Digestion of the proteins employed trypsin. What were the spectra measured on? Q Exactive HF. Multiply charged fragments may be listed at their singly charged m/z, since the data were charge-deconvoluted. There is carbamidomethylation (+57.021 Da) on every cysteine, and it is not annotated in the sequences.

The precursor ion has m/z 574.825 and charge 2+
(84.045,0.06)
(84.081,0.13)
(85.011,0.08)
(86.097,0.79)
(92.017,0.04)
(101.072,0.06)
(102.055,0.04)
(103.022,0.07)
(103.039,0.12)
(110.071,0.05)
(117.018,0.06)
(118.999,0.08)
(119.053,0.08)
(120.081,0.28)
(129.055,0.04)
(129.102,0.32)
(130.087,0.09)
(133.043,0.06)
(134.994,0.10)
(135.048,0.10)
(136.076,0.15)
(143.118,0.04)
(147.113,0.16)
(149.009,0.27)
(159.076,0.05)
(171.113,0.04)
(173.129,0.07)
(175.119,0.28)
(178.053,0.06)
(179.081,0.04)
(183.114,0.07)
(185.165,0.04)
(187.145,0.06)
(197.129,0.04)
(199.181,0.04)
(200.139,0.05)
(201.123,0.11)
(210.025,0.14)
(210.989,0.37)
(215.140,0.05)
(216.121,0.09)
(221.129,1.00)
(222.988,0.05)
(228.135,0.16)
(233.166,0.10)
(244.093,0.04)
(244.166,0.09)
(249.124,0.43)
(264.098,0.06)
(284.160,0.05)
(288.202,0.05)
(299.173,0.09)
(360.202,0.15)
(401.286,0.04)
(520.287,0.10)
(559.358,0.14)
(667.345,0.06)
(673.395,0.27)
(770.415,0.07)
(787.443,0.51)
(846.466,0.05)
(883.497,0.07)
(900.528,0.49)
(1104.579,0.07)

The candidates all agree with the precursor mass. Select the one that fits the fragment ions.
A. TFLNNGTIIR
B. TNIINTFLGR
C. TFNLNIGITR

A fits best.

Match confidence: very strong, 99%
Peak labels:
86.097,L/I immonium
120.081,F immonium
159.076,int GT
175.119,y1
187.145,int TI-CO
197.129,int TI-H2O
200.139,int LN-CO
215.140,int TI
221.129,a2
228.135,int LN
249.124,b2
288.202,y2
401.286,y3
559.358,y5
673.395,y6
770.415,y7-NH3
787.443,y7
883.497,y8-NH3
900.528,y8